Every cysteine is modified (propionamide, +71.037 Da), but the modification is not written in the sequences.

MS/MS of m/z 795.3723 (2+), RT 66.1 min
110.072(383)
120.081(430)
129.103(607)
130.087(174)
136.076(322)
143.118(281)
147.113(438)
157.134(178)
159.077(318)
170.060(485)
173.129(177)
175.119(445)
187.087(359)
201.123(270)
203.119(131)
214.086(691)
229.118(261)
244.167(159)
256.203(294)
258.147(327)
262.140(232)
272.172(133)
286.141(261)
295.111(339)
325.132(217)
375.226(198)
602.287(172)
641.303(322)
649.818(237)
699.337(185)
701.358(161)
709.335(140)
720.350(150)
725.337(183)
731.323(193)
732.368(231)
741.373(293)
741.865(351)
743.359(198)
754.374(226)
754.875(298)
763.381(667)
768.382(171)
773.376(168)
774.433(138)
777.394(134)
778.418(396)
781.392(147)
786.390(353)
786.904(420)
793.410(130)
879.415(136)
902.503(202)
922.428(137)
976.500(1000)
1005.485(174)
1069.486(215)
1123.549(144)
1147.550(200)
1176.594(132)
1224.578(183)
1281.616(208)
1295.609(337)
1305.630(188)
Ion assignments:
147.113	y1 +K
781.392	y6
1123.549	y9 +NDL
1224.578	y10 +T
1295.609	y11 +A
295.111	b2 +FM[+15.9949]
129.103	y1-H2O
130.087	y1-NH3
258.147	y2-NH3
120.081	immonium F
Sequences that fit:
- FM[+15.9949]ATNDLM[+31.9898]TELQK	uncertain

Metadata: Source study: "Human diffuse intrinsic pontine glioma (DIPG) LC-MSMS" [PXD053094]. The sample is from Homo sapiens. Whole-cell lysates of DIPG cells immunoprecipitated with anti-Flag affinity gel, eluates run on SDS-PAGE, Coomassie-stained bands excised, in-gel digested and analysed by LC-MS/MS on a Q Exactive HF; database search against human UniProt at 1% FDR. The sample: material: anti-Flag immunoprecipitate from whole-cell lysate; extract: Flag affinity pull-down, SDS-PAGE gel bands. Proteolysis was carried out with trypsin. Instrument: Q Exactive HF, HCD.